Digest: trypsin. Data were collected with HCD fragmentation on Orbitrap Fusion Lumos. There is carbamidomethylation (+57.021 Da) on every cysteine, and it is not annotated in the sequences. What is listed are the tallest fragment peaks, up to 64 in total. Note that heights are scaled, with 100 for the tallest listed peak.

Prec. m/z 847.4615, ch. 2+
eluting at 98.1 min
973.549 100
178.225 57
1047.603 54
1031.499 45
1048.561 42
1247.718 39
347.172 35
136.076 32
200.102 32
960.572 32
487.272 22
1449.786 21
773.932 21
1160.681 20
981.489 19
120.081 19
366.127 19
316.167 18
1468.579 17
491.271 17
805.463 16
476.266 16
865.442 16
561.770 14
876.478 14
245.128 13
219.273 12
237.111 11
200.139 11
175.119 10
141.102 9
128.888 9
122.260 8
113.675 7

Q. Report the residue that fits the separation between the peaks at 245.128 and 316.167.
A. A residue mass of 71.037, that of alanine (A), matches the observed gap of 71.039.

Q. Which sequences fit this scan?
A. FPAMSLSGLFANAVLR
Confidence: 0.99
Close rivals: nothing close

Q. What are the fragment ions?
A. 1047.603 y10, 1247.718 y12, 960.572 y9, 1449.786 y14, 773.932 y15++, 1160.681 y11, 120.081 immonium F, 316.167 b3, 245.128 b2, 175.119 y1